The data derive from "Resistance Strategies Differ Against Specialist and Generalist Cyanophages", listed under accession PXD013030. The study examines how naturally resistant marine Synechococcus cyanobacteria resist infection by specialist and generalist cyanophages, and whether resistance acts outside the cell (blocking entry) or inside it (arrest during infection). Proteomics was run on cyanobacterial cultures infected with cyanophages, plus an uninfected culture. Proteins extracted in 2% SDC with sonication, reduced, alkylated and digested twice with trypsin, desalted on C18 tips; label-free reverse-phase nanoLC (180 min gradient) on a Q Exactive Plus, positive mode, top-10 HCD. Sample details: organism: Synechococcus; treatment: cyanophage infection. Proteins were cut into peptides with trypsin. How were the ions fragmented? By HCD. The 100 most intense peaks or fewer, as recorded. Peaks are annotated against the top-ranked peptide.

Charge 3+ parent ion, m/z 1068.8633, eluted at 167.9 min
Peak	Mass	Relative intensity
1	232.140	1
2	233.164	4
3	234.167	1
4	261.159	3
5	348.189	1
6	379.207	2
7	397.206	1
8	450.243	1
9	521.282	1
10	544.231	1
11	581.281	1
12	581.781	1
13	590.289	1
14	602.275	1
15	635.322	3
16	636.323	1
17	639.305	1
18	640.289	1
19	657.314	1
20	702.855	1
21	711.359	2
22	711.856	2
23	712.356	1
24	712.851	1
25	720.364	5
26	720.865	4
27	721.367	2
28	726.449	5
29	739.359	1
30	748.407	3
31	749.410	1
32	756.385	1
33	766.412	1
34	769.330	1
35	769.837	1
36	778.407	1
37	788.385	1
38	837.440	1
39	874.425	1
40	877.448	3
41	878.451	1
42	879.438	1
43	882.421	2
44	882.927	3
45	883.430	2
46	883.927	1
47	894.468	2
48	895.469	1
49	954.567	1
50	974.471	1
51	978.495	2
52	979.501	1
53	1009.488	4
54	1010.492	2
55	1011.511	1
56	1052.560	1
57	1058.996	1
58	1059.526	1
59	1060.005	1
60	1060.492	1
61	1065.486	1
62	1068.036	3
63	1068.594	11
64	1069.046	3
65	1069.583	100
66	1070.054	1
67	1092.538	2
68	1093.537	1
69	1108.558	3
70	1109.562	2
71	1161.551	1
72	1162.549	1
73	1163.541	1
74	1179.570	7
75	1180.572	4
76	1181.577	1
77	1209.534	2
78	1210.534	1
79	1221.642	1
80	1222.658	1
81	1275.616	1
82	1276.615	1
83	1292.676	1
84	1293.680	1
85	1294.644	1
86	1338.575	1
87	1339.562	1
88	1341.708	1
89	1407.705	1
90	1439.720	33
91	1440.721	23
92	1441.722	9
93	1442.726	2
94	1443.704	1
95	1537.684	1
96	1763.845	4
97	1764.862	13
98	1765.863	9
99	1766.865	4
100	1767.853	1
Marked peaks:
y2	232.140
int FL-28	233.164
int FL-28 M+1	234.167
int FL	261.159
int FLS	348.189
y3	379.207
y4	450.243
y5	521.282
y11-18^2	581.281
y11-17^2	581.781
y11^2	590.289
y6	635.322
y6 M+1	636.323
y13-18^2	711.359
y13-17^2	711.856
y13-17^2 M+1	712.356
y13^2	720.364
y13^2 M+1	720.865
y13^2 M+2	721.367
y7	748.407
y7 M+1	749.410
y8	877.448
y8 M+1	878.451
y9	978.495
y9 M+1	979.501
b9	1009.488
b9 M+1	1010.492
y10	1092.538
y10 M+1	1093.537
y11-18	1161.551
y11-17	1162.549
y11	1179.570
y11 M+1	1180.572
y11 M+2	1181.577
y12-17	1275.616
y12-17 M+1	1276.615
y13	1439.720
y13 M+1	1440.721
y13 M+2	1441.722
y13 M+3	1442.726
Top candidate: M(ox)KTPLTEAVAAADSQGRFLSNTELNAAFGR + a sodium ion in place of a proton (+21.982 Da) (site open)
Assignment confidence: toss-up, 40%
Observed mass: 3203.568 Da